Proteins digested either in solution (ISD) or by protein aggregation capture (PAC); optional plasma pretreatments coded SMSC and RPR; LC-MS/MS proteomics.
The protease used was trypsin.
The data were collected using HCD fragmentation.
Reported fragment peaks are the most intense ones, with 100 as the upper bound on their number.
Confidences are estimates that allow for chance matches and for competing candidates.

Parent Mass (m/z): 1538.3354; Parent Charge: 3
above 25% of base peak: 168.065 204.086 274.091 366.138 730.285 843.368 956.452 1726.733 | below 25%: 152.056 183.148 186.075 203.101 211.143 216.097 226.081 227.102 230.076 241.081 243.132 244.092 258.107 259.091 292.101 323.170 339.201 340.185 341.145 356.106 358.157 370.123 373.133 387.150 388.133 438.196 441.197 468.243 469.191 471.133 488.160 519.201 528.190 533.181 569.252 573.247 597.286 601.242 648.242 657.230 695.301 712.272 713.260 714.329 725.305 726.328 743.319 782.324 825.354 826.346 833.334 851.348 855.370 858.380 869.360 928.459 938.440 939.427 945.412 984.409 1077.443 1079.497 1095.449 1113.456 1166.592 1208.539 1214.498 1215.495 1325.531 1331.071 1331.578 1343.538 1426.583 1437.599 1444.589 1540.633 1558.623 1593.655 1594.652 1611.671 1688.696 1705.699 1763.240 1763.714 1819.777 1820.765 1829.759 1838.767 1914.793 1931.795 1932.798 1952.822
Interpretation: NEEDIEIIPIQEEEEEETETNFPEPPQDQESSPIENDSSP 90%
Mods: none
Monoisotopic mass: 4611.9784 Da
Precursor mass error: +1.3 ppm
Intensity explained: 53%
Bond coverage: 15 of 39
Observed mass: 4611.984 Da
Residues whose order the peaks leave open: N1-E2, P9-I10, Q11-F22, P23-E24, P25-S31, P33-I34, N36-S38, S39-P40
Annotated peaks: y2 at 203.101, y5 at 519.201, y6 at 648.242, y8 at 858.380, y9 at 945.412, y16 at 1726.733, y18 at 1952.822, b2 at 244.092, b3 at 373.133, b4 at 488.160, b5 at 601.242, b6 at 730.285, b7 at 843.368, b8 at 956.452, b10 at 1166.592, y4-H2O at 387.150, y7-H2O at 743.319, y15-H2O at 1611.671, b2-H2O at 226.081, b3-NH3 at 356.106, b4-NH3 at 471.133, b6-H2O at 712.272, b6-NH3 at 713.260, b7-H2O at 825.354, b7-NH3 at 826.346, b8-H2O at 938.440, b8-NH3 at 939.427, a2 at 216.097, a5 at 573.247, a8 at 928.459, IP-CO internal at 183.148, IP internal at 211.143, PE internal at 227.102, ND internal at 230.076, EE-H2O internal at 241.081, IE internal at 243.132, QE internal at 258.107, EE internal at 259.091, PPQ internal at 323.170, PIQ internal at 339.201, PIE internal at 340.185, PQD internal at 341.145, EDI internal at 358.157, EEE-H2O internal at 370.123, EEE internal at 388.133, PPQD internal at 438.196, PIQE internal at 468.243, PIEND internal at 569.252, PIQEE internal at 597.286, PIQEEE internal at 726.328